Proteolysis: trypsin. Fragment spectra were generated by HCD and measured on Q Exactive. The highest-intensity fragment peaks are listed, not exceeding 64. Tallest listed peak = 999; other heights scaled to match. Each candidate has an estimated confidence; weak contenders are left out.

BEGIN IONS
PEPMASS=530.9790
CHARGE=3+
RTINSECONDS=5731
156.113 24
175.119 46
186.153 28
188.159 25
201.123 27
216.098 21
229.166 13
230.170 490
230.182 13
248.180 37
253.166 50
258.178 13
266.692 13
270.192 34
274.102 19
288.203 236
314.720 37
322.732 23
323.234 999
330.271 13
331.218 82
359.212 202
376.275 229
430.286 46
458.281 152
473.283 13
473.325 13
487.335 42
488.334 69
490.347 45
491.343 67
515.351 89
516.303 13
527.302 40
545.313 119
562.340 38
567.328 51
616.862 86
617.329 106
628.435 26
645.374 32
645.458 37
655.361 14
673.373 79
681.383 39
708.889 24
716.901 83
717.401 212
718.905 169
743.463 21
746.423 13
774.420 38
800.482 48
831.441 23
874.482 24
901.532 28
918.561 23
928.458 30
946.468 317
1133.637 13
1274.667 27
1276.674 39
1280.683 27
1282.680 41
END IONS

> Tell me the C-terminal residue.
That is lysine (K).

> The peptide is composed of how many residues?
Residue count: 10.

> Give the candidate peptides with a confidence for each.
(+229.16)-EVSQTGDLRK(+229.16)
Chance of being right: 99%

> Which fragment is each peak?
{"376.28": "y1", "266.69": "y2 2+", "645.46": "y3", "323.23": "y3 2+", "918.56": "y6", "1133.64": "y8", "567.33": "y8 2+", "616.86": "y9 2+", "359.21": "b1", "458.28": "b2", "545.31": "b3", "673.37": "b4", "774.42": "b5", "831.44": "b6", "946.47": "b7", "515.35": "y2-NH3", "258.18": "y2-NH3 2+", "628.44": "y3-NH3", "314.72": "y3-NH3 2+", "743.46": "y4-NH3", "800.48": "y5-NH3", "901.53": "y6-NH3", "527.30": "b3-H2O", "655.36": "b4-H2O", "928.46": "b7-H2O", "331.22": "a1", "430.29": "a2", "645.37": "a4", "746.42": "a5", "216.10": "int SQ", "270.19": "int LR", "274.10": "int TGD", "230.17": "whole tag"}

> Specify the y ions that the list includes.
y1, y2, y3, y6, y8 and y9.